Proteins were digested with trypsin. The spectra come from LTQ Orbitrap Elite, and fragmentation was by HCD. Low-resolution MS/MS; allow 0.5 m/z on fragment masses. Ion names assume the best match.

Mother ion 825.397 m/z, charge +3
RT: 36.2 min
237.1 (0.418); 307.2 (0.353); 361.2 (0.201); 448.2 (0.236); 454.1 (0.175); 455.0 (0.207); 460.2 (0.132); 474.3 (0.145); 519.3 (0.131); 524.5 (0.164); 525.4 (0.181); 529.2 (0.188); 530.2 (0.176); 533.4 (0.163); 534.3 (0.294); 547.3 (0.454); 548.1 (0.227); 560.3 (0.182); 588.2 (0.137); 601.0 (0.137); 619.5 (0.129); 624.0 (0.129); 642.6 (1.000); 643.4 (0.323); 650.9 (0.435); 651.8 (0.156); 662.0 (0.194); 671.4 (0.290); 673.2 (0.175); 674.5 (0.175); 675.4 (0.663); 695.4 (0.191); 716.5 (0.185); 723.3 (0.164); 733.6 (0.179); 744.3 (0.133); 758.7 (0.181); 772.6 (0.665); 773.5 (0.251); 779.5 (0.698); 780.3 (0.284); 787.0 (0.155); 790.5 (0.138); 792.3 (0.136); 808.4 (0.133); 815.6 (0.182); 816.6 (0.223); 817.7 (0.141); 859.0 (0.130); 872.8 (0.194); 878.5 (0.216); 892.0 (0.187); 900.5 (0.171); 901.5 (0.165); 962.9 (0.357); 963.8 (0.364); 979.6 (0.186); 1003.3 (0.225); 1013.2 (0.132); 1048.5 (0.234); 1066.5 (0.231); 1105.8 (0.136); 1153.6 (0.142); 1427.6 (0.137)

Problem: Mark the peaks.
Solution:
361.2: y3 +DVK
474.3: y4 +I
779.5: y7 +GTM(+15.99)
878.5: y8 +V
979.6: y9 +T
1066.5: y10 +S
1153.6: y11 +S
900.5: y17²⁺
448.2: b5
547.3: b6 +V
675.4: b7 +Q
529.2: b6-H2O
519.3: a6
780.3: y7 13C

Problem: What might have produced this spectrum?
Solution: AASM(+15.99)AVQPYIGESSSTVGTM(+15.99)IDVK, probability 99%

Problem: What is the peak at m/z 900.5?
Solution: What appears at m/z 900.5 is y17²⁺, namely the last 17 residues (PYIGESSSTVGTMIDVK), charge 2+.